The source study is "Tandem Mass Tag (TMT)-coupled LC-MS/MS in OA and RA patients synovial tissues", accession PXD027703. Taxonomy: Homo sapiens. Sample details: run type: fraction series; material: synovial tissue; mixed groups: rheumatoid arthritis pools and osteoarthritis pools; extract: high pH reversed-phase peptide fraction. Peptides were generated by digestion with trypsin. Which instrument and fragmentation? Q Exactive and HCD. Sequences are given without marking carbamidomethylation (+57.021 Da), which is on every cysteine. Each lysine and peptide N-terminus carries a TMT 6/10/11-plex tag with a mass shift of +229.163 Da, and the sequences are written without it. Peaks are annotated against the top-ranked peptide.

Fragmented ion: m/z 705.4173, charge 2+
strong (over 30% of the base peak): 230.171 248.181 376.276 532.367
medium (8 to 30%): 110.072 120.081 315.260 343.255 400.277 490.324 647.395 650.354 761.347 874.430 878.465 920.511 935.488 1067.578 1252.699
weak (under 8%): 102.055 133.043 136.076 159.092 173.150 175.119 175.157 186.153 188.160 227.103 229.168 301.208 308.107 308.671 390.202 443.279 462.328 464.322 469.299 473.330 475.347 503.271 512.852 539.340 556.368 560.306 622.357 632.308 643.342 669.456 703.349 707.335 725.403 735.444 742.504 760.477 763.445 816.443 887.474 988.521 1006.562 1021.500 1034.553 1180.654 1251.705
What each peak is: immonium F 120.08, immonium C(cam) 133.04, intact tag 230.17, int FC 308.11, a(1) 315.26, b(1) 343.26, y(1) 376.28, a(2) 462.33, y(2) 475.35, b(2) 490.32, y(3) 532.37, a(3) 622.36, y(4) 647.40, b(3) 650.35, a(4) 735.44, y(5) 760.48, b(4) 763.45, b(5) 878.47, y(6) 920.51, b(6) 935.49, a(7) 1006.56, b(7) 1034.55, y(7) 1067.58
Top hit: IFCLDGVK
How sure: firm, 99%
Modifications: only the fixed ones
Chemical formula: C59[13C]8H110N12[15N]2O16S
Calculated monoisotopic mass: 1408.8154 Da
Explained intensity: 62%
Cleavages seen: 7 of 7
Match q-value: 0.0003
Protein: Nicotinamide N-methyltransferase (NNMT, P40261)
Position in protein: 48-55
Taxon: Homo sapiens
Order taken from the database: none
Apparently also in the isolation window: AVCM[Oxidation]LSNTTAIAEAWAR, 3+, precursor 704.03. Ions: y(1) 175.12, b(2) 400.28, y(4) 503.27, b(3) 560.31, y(6) 703.35, y(7) 816.44, y(8) 887.47, y(9) 988.52, b(7) 1021.50